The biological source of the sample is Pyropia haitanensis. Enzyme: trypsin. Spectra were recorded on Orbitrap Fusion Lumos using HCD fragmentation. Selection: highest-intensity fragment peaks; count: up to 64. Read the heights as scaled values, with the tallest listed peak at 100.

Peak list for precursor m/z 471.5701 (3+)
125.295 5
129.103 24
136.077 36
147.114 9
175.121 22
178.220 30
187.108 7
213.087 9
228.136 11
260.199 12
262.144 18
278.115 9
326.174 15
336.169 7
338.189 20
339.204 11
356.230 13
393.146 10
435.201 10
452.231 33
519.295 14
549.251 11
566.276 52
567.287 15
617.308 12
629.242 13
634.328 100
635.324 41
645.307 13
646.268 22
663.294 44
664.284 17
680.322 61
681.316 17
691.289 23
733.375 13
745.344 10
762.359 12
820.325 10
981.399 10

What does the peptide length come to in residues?
Residues: 11.

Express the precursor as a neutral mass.
1411.688 Da, the result of (m/z minus 1.00728) times 3.

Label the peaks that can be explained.
- imm. Y, 136.077
- y(1), 175.121
- internal LN, 228.136
- internal NY, 278.115
- y(2), 338.189
- b(3)-NH3, 339.204
- b(3), 356.230
- internal NYD, 393.146
- y(3)-NH3, 435.201
- y(3), 452.231
- b(4), 519.295
- y(4)-NH3, 549.251
- y(4), 566.276
- b(5)-NH3, 617.308
- b(5), 634.328
- y(5)-NH3, 663.294
- y(5), 680.322
- y(6)-NH3, 762.359

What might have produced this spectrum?
KLNYDVNNNYR [very strong]

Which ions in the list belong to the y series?
y1, y2, y3, y4 and y5.

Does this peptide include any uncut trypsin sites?
Missed cleavages: 1; C-terminal to K1.

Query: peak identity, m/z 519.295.
m/z 519.295 is b(4): the first 4 residues (KLNY), charge 1+.